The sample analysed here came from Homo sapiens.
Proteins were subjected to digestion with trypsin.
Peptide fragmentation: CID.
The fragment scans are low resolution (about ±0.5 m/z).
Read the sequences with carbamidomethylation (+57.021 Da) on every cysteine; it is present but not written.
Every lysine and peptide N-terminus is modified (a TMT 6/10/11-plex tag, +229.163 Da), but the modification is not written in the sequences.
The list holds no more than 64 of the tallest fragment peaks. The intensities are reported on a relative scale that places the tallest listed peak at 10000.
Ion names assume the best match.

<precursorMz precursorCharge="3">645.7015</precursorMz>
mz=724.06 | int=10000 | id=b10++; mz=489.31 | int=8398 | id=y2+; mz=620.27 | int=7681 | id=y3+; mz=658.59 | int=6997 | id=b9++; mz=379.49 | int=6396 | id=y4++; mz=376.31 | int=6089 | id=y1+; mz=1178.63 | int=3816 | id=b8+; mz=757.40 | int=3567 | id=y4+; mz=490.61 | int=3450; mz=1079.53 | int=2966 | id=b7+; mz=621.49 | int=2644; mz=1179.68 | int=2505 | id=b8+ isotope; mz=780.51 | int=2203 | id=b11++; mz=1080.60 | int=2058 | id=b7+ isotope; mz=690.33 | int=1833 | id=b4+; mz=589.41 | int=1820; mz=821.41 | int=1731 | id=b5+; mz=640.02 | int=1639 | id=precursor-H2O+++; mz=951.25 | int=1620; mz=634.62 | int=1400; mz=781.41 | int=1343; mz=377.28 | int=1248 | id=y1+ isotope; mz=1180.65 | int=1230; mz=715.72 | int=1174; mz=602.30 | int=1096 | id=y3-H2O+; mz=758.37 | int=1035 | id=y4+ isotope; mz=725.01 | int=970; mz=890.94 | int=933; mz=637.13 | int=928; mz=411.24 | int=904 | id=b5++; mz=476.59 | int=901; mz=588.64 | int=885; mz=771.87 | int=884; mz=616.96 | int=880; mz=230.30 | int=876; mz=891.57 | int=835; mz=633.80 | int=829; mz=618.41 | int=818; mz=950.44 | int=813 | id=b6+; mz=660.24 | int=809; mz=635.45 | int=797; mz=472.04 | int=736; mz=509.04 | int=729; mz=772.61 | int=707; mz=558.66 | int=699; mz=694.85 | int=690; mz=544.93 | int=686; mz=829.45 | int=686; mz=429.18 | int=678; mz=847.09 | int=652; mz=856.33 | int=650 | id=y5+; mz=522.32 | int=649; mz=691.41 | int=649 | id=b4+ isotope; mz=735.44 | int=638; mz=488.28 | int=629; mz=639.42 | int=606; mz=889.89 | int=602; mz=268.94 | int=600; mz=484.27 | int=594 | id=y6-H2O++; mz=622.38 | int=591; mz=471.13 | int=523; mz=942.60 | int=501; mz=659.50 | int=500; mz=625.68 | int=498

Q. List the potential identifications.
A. SLFLMEEVHMIK
Conf.: 0.99
Also possible: none close

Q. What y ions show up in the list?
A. y1, y2, y3, y4 and y5.

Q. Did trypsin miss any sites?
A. Zero missed sites.

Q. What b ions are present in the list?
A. b4, b5, b6, b7, b8, b9, b10 and b11.